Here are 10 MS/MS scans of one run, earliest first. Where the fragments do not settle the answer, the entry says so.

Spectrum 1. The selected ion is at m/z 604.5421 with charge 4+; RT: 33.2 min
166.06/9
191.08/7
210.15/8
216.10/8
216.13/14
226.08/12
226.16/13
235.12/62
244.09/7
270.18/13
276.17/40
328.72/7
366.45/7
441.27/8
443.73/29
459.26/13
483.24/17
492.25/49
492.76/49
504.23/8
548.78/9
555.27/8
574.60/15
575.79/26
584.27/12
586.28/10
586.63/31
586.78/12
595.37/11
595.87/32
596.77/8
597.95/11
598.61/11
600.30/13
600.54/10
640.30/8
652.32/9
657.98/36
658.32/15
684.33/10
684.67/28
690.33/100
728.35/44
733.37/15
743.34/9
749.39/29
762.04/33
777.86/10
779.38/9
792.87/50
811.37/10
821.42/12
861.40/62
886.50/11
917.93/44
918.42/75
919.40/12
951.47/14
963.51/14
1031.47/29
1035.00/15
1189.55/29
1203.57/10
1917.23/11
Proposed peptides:
1) MSKPHLHETEEQPYFRETR (0.99)
Elemental formula: C105H159N31O33S
From protein: Zinc finger protein 652 (ZNF652, Q9Y2D9)
Measured neutral mass: 2414.139 Da
Assigned peaks: a2 191.08, y2 276.17, y8 2+ 548.78, y13 3+ 574.60, b10-H2O 2+ 586.78, y15 3+ 657.98, y16 3+ 690.33, y11 2+ 728.35, y18 3+ 762.04, y12 2+ 792.87, y13 2+ 861.40, y14 2+ 917.93, b15-NH3 2+ 919.40, y7-NH3 951.47, y16 2+ 1035.00

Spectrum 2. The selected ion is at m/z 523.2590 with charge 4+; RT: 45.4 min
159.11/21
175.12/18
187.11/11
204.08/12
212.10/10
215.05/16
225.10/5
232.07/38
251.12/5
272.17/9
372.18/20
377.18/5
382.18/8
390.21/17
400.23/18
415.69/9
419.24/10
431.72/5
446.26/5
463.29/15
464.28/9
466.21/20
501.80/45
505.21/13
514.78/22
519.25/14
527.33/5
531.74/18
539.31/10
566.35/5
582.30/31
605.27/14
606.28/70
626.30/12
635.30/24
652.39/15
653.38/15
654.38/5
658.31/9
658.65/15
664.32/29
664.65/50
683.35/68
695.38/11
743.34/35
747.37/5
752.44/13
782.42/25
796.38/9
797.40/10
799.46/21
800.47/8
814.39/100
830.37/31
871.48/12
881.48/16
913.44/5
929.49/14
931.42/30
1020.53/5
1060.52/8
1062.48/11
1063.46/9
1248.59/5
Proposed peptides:
1) VSLRAPQEFMTSHSEAGSR (0.99)
Elemental formula: C87H140N28O30S
From protein: ADP-dependent glucokinase (ADPGK, Q9BRR6)
Measured neutral mass: 2089.007 Da
Assigned peaks: a2 159.11, y1 175.12, b2 187.11, y5-H2O 2+ 251.12, y7 2+ 372.18, y4 390.21, y8 2+ 415.69, y9 2+ 466.21, b9 2+ 514.78, y5 519.25, b5 527.33, y10 2+ 531.74, y11 2+ 605.27, y6 606.28, y17 3+ 635.30, y18 3+ 664.32, y18 3+ iso1 664.65, y7 743.34, b7 752.44, y8 830.37, b8 881.48, y9 931.42

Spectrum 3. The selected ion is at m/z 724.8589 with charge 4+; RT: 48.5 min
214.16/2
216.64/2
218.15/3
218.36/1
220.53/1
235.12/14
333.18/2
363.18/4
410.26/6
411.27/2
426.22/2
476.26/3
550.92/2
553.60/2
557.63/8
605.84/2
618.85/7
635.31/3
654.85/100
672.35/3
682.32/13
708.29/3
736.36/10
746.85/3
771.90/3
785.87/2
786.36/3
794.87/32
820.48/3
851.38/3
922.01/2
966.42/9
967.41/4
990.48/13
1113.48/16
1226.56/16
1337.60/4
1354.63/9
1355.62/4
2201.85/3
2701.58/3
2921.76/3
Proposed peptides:
1) RRIPVSQPGMADPHQLFDDTSSAQSR (0.90)
Elemental formula: C121H194N40O41S
From protein: Protein YIF1B (YIF1B, Q5BJH7)
Measured neutral mass: 2895.406 Da
Assigned peaks: int(PH) 235.12, int(PHQ) 363.18, int(PHQL) 476.26, b15 3+ 557.63, y6 635.31, b12 2+ 654.85, y7 736.36, b14 2+ 771.90, y14-H2O 2+ 785.87, y14-NH3 2+ 786.36, y14 2+ 794.87, b7-NH3 820.48, y8 851.38, y9 966.42, y10 1113.48, y11 1226.56, y12-NH3 1337.60, y12 1354.63

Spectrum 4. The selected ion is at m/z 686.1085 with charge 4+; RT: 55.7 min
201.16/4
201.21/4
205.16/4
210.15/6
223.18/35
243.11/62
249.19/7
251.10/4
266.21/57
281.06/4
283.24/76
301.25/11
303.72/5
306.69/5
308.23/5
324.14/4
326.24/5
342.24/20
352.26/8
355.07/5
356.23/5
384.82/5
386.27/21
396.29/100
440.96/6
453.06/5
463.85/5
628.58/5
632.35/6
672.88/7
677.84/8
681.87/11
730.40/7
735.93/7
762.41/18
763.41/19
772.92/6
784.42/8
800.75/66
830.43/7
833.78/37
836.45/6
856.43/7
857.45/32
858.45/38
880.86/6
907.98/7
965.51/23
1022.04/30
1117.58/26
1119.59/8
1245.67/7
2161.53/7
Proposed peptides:
1) [Carbamyl]-GAAVDGGKLDVGNAEVKLEEENRSLK (0.90)
Elemental formula: C114H193N35O43
From protein: B-cell receptor-associated protein 31 (BCAP31, P51572)
Measured neutral mass: 2740.405 Da
Assigned peaks: b3 243.11, int(GGKL) 356.23, y11 2+ 672.88, y21 3+ 762.41, y13 2+ 772.92, y22 3+ 800.75, y23 3+ 833.78, y24 3+ 857.45, y15 2+ 858.45, y16 2+ 907.98, y17 2+ 965.51, y18 2+ 1022.04, y9 1117.58, y10 1245.67

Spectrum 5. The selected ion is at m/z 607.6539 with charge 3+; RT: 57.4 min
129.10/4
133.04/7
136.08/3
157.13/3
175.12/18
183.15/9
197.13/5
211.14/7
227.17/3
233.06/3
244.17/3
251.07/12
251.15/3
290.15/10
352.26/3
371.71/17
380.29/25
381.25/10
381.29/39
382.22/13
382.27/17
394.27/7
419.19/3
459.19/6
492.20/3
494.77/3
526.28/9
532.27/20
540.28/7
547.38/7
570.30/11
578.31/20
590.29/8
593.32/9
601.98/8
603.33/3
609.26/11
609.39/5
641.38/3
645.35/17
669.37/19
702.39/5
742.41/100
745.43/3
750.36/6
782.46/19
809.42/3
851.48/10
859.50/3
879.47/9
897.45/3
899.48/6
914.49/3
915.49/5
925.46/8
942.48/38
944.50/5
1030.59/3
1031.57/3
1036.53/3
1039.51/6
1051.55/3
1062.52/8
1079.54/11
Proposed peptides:
1) [Carbamyl]-LREQVLC[Carbamidomethyl]HPLLEDR (0.99)
Elemental formula: C77H129N25O24S
From protein: Chromodomain-helicase-DNA-binding protein 8 (CHD8, Q9HCK8)
Measured neutral mass: 1819.940 Da
Assigned peaks: a1 129.10, imm(C(cam)) 133.04, y1 175.12, int(PL-CO) 183.15, int(PL) 211.14, int(LL) 227.17, y2 290.15, y6 2+ 371.71, y3 419.19, y4 532.27, b8 2+ 540.28, b4 570.30, prec-NH3 3+ 601.98, a5 641.38, y5 645.35, b5 669.37, y6 742.41, b6 782.46, y7 879.47, a7 914.49, b7-NH3 925.46, b7 942.48, y8 1039.51, a8 1051.55, b8-NH3 1062.52, b8 1079.54

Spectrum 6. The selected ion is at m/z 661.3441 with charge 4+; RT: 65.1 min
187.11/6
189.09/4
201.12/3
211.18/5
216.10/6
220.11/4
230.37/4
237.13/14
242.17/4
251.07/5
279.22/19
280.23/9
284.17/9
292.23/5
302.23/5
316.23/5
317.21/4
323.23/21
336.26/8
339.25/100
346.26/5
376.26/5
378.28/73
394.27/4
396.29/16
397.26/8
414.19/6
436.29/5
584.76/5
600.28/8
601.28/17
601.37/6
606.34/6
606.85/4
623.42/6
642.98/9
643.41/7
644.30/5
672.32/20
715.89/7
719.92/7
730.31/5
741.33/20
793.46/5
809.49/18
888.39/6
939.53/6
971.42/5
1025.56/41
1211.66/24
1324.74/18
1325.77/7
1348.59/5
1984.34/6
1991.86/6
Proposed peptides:
1) VHSYNASETSQLLSVSEGELILHK at M+1 (0.90)
Elemental formula: C115H185N31O40
From protein: FAST kinase domain-containing protein 5, mitochondrial (FASTKD5, Q7L8L6)
Measured neutral mass: 2641.347 Da (M+1 peak)
Assigned peaks: b2 237.13, y2 284.17, y3 397.26, b5 601.28, y11 2+ 606.34, y5 623.42, b6 672.32, b7-H2O 741.33, y7 809.49, b8 888.39, b9-H2O 971.42, y9 1025.56, y11 1211.66, y12 1324.74

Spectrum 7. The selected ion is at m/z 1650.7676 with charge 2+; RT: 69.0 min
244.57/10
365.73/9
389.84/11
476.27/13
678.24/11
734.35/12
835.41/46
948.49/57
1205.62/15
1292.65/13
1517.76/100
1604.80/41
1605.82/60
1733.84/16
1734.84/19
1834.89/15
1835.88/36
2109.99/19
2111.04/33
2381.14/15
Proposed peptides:
1) ELAGTM[Oxidation]DGEGTLFQTESPQSGSILTEETEVK (0.90)
Elemental formula: C138H222N34O57S
From protein: Pre-B-cell leukemia transcription factor-interacting protein 1 (PBXIP1, Q96AQ6)
Measured neutral mass: 3299.521 Da
Assigned peaks: y4 476.27, y6 734.35, y7 835.41, y8 948.49, y11 1205.62, y12 1292.65, y14 1517.76, y15 1604.80, y16 1733.84, y16 iso1 1734.84, y17 1834.89, y19 2109.99, y22 2381.14

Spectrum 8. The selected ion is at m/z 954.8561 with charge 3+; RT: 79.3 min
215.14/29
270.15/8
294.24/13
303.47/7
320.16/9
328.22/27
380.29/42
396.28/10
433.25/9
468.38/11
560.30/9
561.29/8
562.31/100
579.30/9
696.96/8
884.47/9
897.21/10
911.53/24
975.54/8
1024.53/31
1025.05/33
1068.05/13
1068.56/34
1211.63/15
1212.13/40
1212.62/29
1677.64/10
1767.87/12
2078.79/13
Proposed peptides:
1) TLLISSLSPALPAEHLEDRLFHQFK (0.90)
Elemental formula: C132H208N34O37
From protein: Putative RNA-binding protein 15B (RBM15B, Q8NDT2)
Measured neutral mass: 2861.546 Da
Assigned peaks: b2 215.14, b3 328.22, y7 975.54, y17 2+ 1024.53, y18 2+ 1068.05, y21 2+ 1211.63, b22-H2O 2+ 1212.13

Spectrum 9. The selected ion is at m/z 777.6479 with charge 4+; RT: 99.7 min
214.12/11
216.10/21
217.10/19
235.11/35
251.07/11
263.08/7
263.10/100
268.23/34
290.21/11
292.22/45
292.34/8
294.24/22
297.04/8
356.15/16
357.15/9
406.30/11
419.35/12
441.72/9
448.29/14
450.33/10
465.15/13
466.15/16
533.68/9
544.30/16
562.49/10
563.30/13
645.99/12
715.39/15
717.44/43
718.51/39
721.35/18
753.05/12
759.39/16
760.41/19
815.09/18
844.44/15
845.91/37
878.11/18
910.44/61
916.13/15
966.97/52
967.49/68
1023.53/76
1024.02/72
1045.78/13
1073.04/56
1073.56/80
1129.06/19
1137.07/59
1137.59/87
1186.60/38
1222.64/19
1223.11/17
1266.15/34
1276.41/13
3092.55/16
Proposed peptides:
1) FDVNTSAVQVLIEHIGNLDRAYEFAER at M+1 (0.85)
Elemental formula: C138H212N38O44
From protein: Clathrin heavy chain 1 (CLTC, Q00610)
Measured neutral mass: 3106.562 Da (M+1 peak)
Assigned peaks: a2 235.11, b2 263.10, y21 3+ 815.09, y14 2+ 845.91, y15 2+ 910.44, y16 2+ 966.97, b18-NH3 2+ 967.49, y17 2+ 1023.53, y18 2+ 1073.04, y19 2+ 1137.07, y20 2+ 1186.60

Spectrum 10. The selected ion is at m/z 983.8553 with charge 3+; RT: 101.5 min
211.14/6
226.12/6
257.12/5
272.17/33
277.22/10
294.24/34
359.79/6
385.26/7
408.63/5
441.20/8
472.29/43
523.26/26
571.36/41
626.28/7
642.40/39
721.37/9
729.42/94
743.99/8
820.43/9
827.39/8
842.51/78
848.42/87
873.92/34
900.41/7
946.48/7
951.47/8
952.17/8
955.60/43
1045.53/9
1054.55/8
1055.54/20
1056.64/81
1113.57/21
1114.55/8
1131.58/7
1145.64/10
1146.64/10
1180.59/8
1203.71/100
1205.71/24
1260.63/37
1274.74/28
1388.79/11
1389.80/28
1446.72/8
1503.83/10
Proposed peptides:
1) VTGQHPEVPPAFWNNAFTLLSAVSLPR at M+1 (0.65)
2) VTGQHPEVPPAFWNN[Deamidated]AFTLLSAVSLPR (0.15)
3) VTGQHPEVPPAFWN[Deamidated]NAFTLLSAVSLPR (0.10)
From protein: Nucleolar complex protein 4 homolog (NOC4L, Q9BVI4)
Measured neutral mass: 2948.544 Da (M+1 peak)
Assigned peaks (best match): int(LP) 211.14, y2 272.17, y3 385.26, y4 472.29, b5 523.26, y5 571.36, y6 642.40, y7 729.42, a8 820.43, y8 842.51, b8 848.42, y9 955.60, b19-NH3 2+ 1045.53, y10 1056.64, b11 1113.57, b22-H2O 2+ 1180.59, y11 1203.71, b12 1260.63, y12 1274.74, y13 1388.79, y13 iso1 1389.80, b13 1446.72

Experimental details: Source organism: Homo sapiens. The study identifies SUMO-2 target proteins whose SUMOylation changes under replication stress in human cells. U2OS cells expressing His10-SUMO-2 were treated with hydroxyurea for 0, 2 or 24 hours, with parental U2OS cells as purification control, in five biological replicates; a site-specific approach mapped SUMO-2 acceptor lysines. The sample: strain: U2OS; extract: His10-SUMO-2 conjugate purification (denaturing). The protease used was trypsin. The fragmentation method was HCD.